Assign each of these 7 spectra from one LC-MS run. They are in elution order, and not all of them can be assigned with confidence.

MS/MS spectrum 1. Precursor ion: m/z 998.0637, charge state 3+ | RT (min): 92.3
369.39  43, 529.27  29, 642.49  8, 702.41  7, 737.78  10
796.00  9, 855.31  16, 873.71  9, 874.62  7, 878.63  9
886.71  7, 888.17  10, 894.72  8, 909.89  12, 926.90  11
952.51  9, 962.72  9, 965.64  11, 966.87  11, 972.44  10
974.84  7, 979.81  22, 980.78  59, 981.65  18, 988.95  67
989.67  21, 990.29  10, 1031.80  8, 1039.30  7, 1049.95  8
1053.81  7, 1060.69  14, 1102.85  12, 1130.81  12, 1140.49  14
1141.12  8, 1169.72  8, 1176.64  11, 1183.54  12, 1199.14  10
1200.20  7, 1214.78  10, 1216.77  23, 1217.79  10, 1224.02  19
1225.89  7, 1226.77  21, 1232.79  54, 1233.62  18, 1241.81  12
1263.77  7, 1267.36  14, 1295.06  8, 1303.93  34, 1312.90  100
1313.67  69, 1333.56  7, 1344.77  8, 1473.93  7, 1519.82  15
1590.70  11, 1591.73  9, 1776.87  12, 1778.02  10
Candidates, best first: {"TTYTEC[Carbamidomethyl]C[Propionamide]C[Carbamidomethyl]QDGEAWSQQC[Carbamidomethyl]ALC[Carbamidomethyl]PPR": "70%"}
Identified fragments:
369.39  43 [y3+], 529.27  29 [y4+], 642.49  8 [y5+], 702.41  7 [unknown], 737.78  10 [y12++]
796.00  9 [b13++], 855.31  16 [unknown], 873.71  9 [y7+], 874.62  7 [unknown], 878.63  9 [unknown]
886.71  7 [unknown], 888.17  10 [y15++], 894.72  8 [unknown], 909.89  12 [unknown], 926.90  11 [unknown]
952.51  9 [unknown], 962.72  9 [unknown], 965.64  11 [unknown], 966.87  11 [unknown], 972.44  10 [unknown]
974.84  7 [unknown], 979.81  22 [unknown], 980.78  59 [unknown], 981.65  18 [unknown], 988.95  67 [unknown]
989.67  21 [unknown], 990.29  10 [unknown], 1031.80  8 [unknown], 1039.30  7 [unknown], 1049.95  8 [unknown]
1053.81  7 [unknown], 1060.69  14 [b17++], 1102.85  12 [unknown], 1130.81  12 [unknown], 1140.49  14 [b18++]
1141.12  8 [unknown], 1169.72  8 [unknown], 1176.64  11 [unknown], 1183.54  12 [unknown], 1199.14  10 [y19++]
1200.20  7 [unknown], 1214.78  10 [unknown], 1216.77  23 [y10+], 1217.79  10 [y10+ M+1], 1224.02  19 [unknown]
1225.89  7 [unknown], 1226.77  21 [unknown], 1232.79  54 [b20++], 1233.62  18 [unknown], 1241.81  12 [unknown]
1263.77  7 [y20++], 1267.36  14 [unknown], 1295.06  8 [unknown], 1303.93  34 [b21-H2O++], 1312.90  100 [b21++]
1313.67  69 [unknown], 1333.56  7 [b10+], 1344.77  8 [unknown], 1473.93  7 [y12+], 1519.82  15 [b12+]
1590.70  11 [b13+], 1591.73  9 [b13+ M+1], 1776.87  12 [b14+], 1778.02  10 [b14+ M+1]

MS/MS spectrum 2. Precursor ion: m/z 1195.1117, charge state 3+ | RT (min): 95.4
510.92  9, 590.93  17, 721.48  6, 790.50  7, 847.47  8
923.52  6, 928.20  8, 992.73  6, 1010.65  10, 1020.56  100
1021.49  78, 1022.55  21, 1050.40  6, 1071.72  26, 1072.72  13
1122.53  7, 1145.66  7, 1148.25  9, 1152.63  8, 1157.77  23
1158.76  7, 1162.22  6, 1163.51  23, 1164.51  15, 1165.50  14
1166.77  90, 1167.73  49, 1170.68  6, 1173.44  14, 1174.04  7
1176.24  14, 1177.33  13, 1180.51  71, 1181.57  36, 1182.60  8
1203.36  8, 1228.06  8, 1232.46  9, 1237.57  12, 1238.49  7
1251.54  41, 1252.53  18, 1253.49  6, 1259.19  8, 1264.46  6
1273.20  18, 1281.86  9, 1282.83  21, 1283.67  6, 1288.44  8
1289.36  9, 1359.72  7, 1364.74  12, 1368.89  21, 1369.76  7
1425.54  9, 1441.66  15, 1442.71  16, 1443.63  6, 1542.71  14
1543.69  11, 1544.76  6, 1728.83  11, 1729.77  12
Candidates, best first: {"C[Carbamidomethyl]IDGQC[Carbamidomethyl]IC[Carbamidomethyl]DDGFTGEDC[Carbamidomethyl]SQ[Deamidated]LAC[Carbamidomethyl]PSDC[Carbamidomethyl]NDQGK": "75%", "C[Carbamidomethyl]IDGQC[Carbamidomethyl]IC[Carbamidomethyl]DDGFTGEDC[Carbamidomethyl]SQLAC[Carbamidomethyl]PSDC[Carbamidomethyl]NDQGK with an M+1 precursor": "10%"}
From protein: Tenascin (TNC, P24821)
Location: 200-230
Organism: Homo sapiens
Identified fragments (top candidate):
510.92  9 [y9++], 590.93  17 [y10++], 721.48  6 [y6+], 790.50  7 [unknown], 847.47  8 [b7+]
923.52  6 [y8+], 928.20  8 [unknown], 992.73  6 [unknown], 1010.65  10 [unknown], 1020.56  100 [y9+]
1021.49  78 [unknown], 1022.55  21 [unknown], 1050.40  6 [unknown], 1071.72  26 [unknown], 1072.72  13 [unknown]
1122.53  7 [b9+], 1145.66  7 [y20++], 1148.25  9 [unknown], 1152.63  8 [unknown], 1157.77  23 [unknown]
1158.76  7 [unknown], 1162.22  6 [unknown], 1163.51  23 [y10-NH3+], 1164.51  15 [y10-NH3+ M+1], 1165.50  14 [unknown]
1166.77  90 [b20++], 1167.73  49 [unknown], 1170.68  6 [unknown], 1173.44  14 [unknown], 1174.04  7 [y21++]
1176.24  14 [unknown], 1177.33  13 [unknown], 1180.51  71 [y10+], 1181.57  36 [y10+ M+1], 1182.60  8 [unknown]
1203.36  8 [unknown], 1228.06  8 [unknown], 1232.46  9 [unknown], 1237.57  12 [b10+], 1238.49  7 [b10+ M+1]
1251.54  41 [y11+], 1252.53  18 [y11+ M+1], 1253.49  6 [unknown], 1259.19  8 [unknown], 1264.46  6 [unknown]
1273.20  18 [unknown], 1281.86  9 [unknown], 1282.83  21 [b22++], 1283.67  6 [unknown], 1288.44  8 [unknown]
1289.36  9 [y23++], 1359.72  7 [unknown], 1364.74  12 [y12+], 1368.89  21 [unknown], 1369.76  7 [unknown]
1425.54  9 [y25++], 1441.66  15 [b12+], 1442.71  16 [b12+ M+1], 1443.63  6 [unknown], 1542.71  14 [b13+]
1543.69  11 [b13+ M+1], 1544.76  6 [unknown], 1728.83  11 [b15+], 1729.77  12 [b15+ M+1]

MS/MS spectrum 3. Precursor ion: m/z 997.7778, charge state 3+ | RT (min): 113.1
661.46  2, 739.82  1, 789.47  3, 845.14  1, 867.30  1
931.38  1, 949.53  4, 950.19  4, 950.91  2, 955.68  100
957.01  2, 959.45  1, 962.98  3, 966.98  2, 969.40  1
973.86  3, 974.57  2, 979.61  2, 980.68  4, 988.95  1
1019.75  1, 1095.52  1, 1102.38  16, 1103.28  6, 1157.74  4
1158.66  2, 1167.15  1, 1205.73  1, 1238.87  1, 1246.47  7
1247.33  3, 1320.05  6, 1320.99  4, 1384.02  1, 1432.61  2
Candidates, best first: {"GAPQFC[Carbamidomethyl]QPC[Carbamidomethyl]PC[Carbamidomethyl]PLPHLANFAE[Methyl]SC[Carbamidomethyl]YR": "30%"}
Identified fragments:
661.46  2 [unknown], 739.82  1 [unknown], 789.47  3 [b7+], 845.14  1 [unknown], 867.30  1 [unknown]
931.38  1 [unknown], 949.53  4 [unknown], 950.19  4 [unknown], 950.91  2 [unknown], 955.68  100 [unknown]
957.01  2 [unknown], 959.45  1 [unknown], 962.98  3 [unknown], 966.98  2 [unknown], 969.40  1 [unknown]
973.86  3 [unknown], 974.57  2 [unknown], 979.61  2 [unknown], 980.68  4 [unknown], 988.95  1 [unknown]
1019.75  1 [unknown], 1095.52  1 [unknown], 1102.38  16 [y18++], 1103.28  6 [unknown], 1157.74  4 [unknown]
1158.66  2 [unknown], 1167.15  1 [unknown], 1205.73  1 [unknown], 1238.87  1 [unknown], 1246.47  7 [unknown]
1247.33  3 [unknown], 1320.05  6 [y21++], 1320.99  4 [unknown], 1384.02  1 [unknown], 1432.61  2 [y23++]

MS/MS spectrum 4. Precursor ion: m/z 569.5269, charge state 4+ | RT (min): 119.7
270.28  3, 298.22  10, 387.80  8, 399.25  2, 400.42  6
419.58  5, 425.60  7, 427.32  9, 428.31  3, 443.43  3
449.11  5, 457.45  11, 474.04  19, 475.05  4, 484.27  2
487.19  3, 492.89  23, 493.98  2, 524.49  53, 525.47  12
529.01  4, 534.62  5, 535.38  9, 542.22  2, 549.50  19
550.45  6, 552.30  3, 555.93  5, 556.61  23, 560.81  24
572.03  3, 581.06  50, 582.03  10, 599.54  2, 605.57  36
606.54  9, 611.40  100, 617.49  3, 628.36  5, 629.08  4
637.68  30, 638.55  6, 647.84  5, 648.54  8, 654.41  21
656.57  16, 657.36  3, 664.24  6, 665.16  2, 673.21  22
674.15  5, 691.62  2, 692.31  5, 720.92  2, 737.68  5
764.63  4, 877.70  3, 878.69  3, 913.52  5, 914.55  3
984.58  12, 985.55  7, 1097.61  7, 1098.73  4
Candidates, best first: {"EWEN[Deamidated]NKEALLTFMEQVHR": "55%", "EWENN[Deamidated]KEALLTFMEQVHR": "45%"}
From protein: Adipocyte enhancer-binding protein 1 (AEBP1, Q8IUX7)
Location: 889-906
Organism: Homo sapiens
Identified fragments (top candidate):
270.28  3 [unknown], 298.22  10 [b2-H2O+], 387.80  8 [unknown], 399.25  2 [unknown], 400.42  6 [unknown]
419.58  5 [unknown], 425.60  7 [unknown], 427.32  9 [unknown], 428.31  3 [unknown], 443.43  3 [unknown]
449.11  5 [unknown], 457.45  11 [unknown], 474.04  19 [y7++], 475.05  4 [unknown], 484.27  2 [unknown]
487.19  3 [unknown], 492.89  23 [unknown], 493.98  2 [unknown], 524.49  53 [y8++], 525.47  12 [unknown]
529.01  4 [unknown], 534.62  5 [unknown], 535.38  9 [unknown], 542.22  2 [b4-H2O+], 549.50  19 [b9-H2O++]
550.45  6 [unknown], 552.30  3 [unknown], 555.93  5 [unknown], 556.61  23 [unknown], 560.81  24 [unknown]
572.03  3 [unknown], 581.06  50 [y9++], 582.03  10 [unknown], 599.54  2 [unknown], 605.57  36 [unknown]
606.54  9 [unknown], 611.40  100 [y15+++], 617.49  3 [unknown], 628.36  5 [unknown], 629.08  4 [unknown]
637.68  30 [y10++], 638.55  6 [unknown], 647.84  5 [unknown], 648.54  8 [unknown], 654.41  21 [y16+++]
656.57  16 [b11-H2O++], 657.36  3 [unknown], 664.24  6 [unknown], 665.16  2 [unknown], 673.21  22 [y11++]
674.15  5 [unknown], 691.62  2 [unknown], 692.31  5 [unknown], 720.92  2 [unknown], 737.68  5 [unknown]
764.63  4 [unknown], 877.70  3 [unknown], 878.69  3 [unknown], 913.52  5 [unknown], 914.55  3 [unknown]
984.58  12 [unknown], 985.55  7 [unknown], 1097.61  7 [unknown], 1098.73  4 [unknown]

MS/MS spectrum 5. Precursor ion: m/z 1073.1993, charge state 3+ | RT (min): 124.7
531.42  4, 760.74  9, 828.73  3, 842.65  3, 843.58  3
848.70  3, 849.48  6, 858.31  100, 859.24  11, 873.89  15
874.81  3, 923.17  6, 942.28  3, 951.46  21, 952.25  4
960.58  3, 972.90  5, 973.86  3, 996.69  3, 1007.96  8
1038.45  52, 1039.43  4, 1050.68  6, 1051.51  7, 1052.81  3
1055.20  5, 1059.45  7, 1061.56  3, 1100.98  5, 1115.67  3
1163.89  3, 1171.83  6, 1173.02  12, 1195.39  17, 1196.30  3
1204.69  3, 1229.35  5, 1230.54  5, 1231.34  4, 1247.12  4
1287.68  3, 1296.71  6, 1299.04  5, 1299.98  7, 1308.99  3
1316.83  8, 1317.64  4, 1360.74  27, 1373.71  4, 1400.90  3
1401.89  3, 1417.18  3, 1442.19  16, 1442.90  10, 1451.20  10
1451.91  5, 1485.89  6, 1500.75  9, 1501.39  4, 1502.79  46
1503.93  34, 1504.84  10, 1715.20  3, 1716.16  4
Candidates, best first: {"ANQAIQMAC[Carbamidomethyl]QSLGEPGC[Carbamidomethyl]TQ[Deamidated]AQVLSAATIVAK": "85%"}
Calculated mass: 3216.5577 Da
From protein: Talin-1 (TLN1, Q9Y490)
Location: 1470-1500
Organism: Homo sapiens
Identified fragments:
531.42  4 [y5+], 760.74  9 [y8+], 828.73  3 [b8+], 842.65  3 [unknown], 843.58  3 [unknown]
848.70  3 [unknown], 849.48  6 [unknown], 858.31  100 [y17++], 859.24  11 [unknown], 873.89  15 [y9+]
874.81  3 [y9+ M+1], 923.17  6 [y18++], 942.28  3 [unknown], 951.46  21 [unknown], 952.25  4 [unknown]
960.58  3 [unknown], 972.90  5 [y10+], 973.86  3 [y10+ M+1], 996.69  3 [unknown], 1007.96  8 [y20++]
1038.45  52 [unknown], 1039.43  4 [unknown], 1050.68  6 [unknown], 1051.51  7 [unknown], 1052.81  3 [unknown]
1055.20  5 [unknown], 1059.45  7 [unknown], 1061.56  3 [unknown], 1100.98  5 [y11+], 1115.67  3 [unknown]
1163.89  3 [unknown], 1171.83  6 [y12+], 1173.02  12 [b22++], 1195.39  17 [unknown], 1196.30  3 [unknown]
1204.69  3 [unknown], 1229.35  5 [unknown], 1230.54  5 [unknown], 1231.34  4 [unknown], 1247.12  4 [unknown]
1287.68  3 [unknown], 1296.71  6 [unknown], 1299.04  5 [unknown], 1299.98  7 [unknown], 1308.99  3 [b25++]
1316.83  8 [b12+], 1317.64  4 [b12+ M+1], 1360.74  27 [y26++], 1373.71  4 [b13+], 1400.90  3 [unknown]
1401.89  3 [y14+], 1417.18  3 [unknown], 1442.19  16 [b28-H2O++], 1442.90  10 [unknown], 1451.20  10 [b28++]
1451.91  5 [unknown], 1485.89  6 [b14-NH3+], 1500.75  9 [b29++], 1501.39  4 [unknown], 1502.79  46 [b14+]
1503.93  34 [b14+ M+1], 1504.84  10 [unknown], 1715.20  3 [unknown], 1716.16  4 [y17+]

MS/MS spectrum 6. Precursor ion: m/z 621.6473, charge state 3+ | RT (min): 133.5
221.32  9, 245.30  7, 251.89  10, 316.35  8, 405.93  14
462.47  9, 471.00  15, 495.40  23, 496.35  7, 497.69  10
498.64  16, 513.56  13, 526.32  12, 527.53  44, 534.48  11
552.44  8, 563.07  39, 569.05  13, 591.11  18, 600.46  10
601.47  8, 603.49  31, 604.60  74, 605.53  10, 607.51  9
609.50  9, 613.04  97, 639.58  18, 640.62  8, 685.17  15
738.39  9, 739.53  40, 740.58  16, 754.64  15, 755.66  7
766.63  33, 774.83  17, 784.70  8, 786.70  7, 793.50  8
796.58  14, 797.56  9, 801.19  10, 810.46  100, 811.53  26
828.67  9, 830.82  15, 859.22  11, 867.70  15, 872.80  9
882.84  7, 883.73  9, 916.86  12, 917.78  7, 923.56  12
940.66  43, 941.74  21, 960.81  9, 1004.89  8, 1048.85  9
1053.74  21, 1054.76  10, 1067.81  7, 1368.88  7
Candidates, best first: {"DSLMRHAKGLDQDTFK with an M+1 precursor": "90%", "DSLMRHAKGLDQ[Deamidated]DTFK": "5%"}
Calculated mass: 1860.9152 Da
From protein: CHD1 helical C-terminal domain containing protein 1 (CHCT1, Q86WR6)
Location: 35-50
Organism: Homo sapiens
Identified fragments (top candidate):
221.32  9 [unknown], 245.30  7 [unknown], 251.89  10 [unknown], 316.35  8 [b3+], 405.93  14 [unknown]
462.47  9 [y8++], 471.00  15 [unknown], 495.40  23 [unknown], 496.35  7 [unknown], 497.69  10 [unknown]
498.64  16 [unknown], 513.56  13 [unknown], 526.32  12 [y9++], 527.53  44 [unknown], 534.48  11 [unknown]
552.44  8 [unknown], 563.07  39 [unknown], 569.05  13 [unknown], 591.11  18 [unknown], 600.46  10 [unknown]
601.47  8 [unknown], 603.49  31 [b5+], 604.60  74 [unknown], 605.53  10 [unknown], 607.51  9 [unknown]
609.50  9 [unknown], 613.04  97 [b11++], 639.58  18 [unknown], 640.62  8 [unknown], 685.17  15 [unknown]
738.39  9 [unknown], 739.53  40 [unknown], 740.58  16 [unknown], 754.64  15 [unknown], 755.66  7 [unknown]
766.63  33 [unknown], 774.83  17 [unknown], 784.70  8 [unknown], 786.70  7 [unknown], 793.50  8 [b7-H2O+]
796.58  14 [unknown], 797.56  9 [unknown], 801.19  10 [unknown], 810.46  100 [unknown], 811.53  26 [unknown]
828.67  9 [unknown], 830.82  15 [y14++], 859.22  11 [unknown], 867.70  15 [unknown], 872.80  9 [unknown]
882.84  7 [unknown], 883.73  9 [unknown], 916.86  12 [unknown], 917.78  7 [unknown], 923.56  12 [y8+]
940.66  43 [unknown], 941.74  21 [unknown], 960.81  9 [unknown], 1004.89  8 [unknown], 1048.85  9 [unknown]
1053.74  21 [unknown], 1054.76  10 [unknown], 1067.81  7 [unknown], 1368.88  7 [unknown]

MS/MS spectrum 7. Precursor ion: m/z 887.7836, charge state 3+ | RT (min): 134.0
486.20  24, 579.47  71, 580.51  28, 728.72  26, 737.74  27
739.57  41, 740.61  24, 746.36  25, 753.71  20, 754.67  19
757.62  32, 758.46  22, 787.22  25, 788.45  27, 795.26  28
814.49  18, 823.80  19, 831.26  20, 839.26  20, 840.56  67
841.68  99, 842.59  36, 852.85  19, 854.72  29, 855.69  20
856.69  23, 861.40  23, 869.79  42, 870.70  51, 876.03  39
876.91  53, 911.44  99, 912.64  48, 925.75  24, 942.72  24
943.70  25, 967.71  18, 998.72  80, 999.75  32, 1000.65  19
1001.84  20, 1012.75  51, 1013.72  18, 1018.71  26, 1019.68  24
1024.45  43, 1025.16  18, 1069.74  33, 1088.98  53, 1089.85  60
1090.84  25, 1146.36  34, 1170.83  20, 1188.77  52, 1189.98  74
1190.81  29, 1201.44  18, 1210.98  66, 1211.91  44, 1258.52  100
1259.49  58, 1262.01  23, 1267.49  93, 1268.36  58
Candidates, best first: {"KIEDELITFVC[Propionamide]ETASATC[Carbamidomethyl]PVVHK": "70%"}
Identified fragments:
486.20  24 [b4+ or y13-H2O+++], 579.47  71 [y5+], 580.51  28 [y5+ M+1], 728.72  26 [unknown], 737.74  27 [y13++ or b12-H2O++]
739.57  41 [y6+], 740.61  24 [y6+ M+1], 746.36  25 [b12++], 753.71  20 [unknown], 754.67  19 [unknown]
757.62  32 [unknown], 758.46  22 [unknown], 787.22  25 [y14++], 788.45  27 [unknown], 795.26  28 [unknown]
814.49  18 [unknown], 823.80  19 [unknown], 831.26  20 [unknown], 839.26  20 [unknown], 840.56  67 [y7+]
841.68  99 [b7+], 842.59  36 [b7+ M+1], 852.85  19 [unknown], 854.72  29 [unknown], 855.69  20 [unknown]
856.69  23 [unknown], 861.40  23 [unknown], 869.79  42 [unknown], 870.70  51 [unknown], 876.03  39 [b15++]
876.91  53 [unknown], 911.44  99 [unknown], 912.64  48 [unknown], 925.75  24 [unknown], 942.72  24 [b8+]
943.70  25 [unknown], 967.71  18 [y17++], 998.72  80 [y9+], 999.75  32 [y9+ M+1], 1000.65  19 [unknown]
1001.84  20 [unknown], 1012.75  51 [unknown], 1013.72  18 [unknown], 1018.71  26 [unknown], 1019.68  24 [unknown]
1024.45  43 [y18++], 1025.16  18 [unknown], 1069.74  33 [y10+], 1088.98  53 [y19++], 1089.85  60 [b9+]
1090.84  25 [unknown], 1146.36  34 [y20++], 1170.83  20 [y11+ or b10-H2O+], 1188.77  52 [b10+], 1189.98  74 [b21++]
1190.81  29 [unknown], 1201.44  18 [unknown], 1210.98  66 [y21++], 1211.91  44 [unknown], 1258.52  100 [b22++]
1259.49  58 [unknown], 1262.01  23 [unknown], 1267.49  93 [y22++], 1268.36  58 [unknown]

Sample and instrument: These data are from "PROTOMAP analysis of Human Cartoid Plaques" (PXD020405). Organism(s): Homo sapiens. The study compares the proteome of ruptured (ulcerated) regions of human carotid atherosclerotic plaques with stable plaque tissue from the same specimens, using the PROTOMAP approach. Recorded for this sample: material: carotid atherosclerotic plaque tissue; clinical group: carotid atherosclerosis; method: SDS-PAGE in-gel tryptic digest, label-free LC-MS/MS; fraction: gel band 2. Peptides were generated by digestion with trypsin. The data were collected using CID fragmentation. The fragment scans are low resolution (about ±0.5 m/z).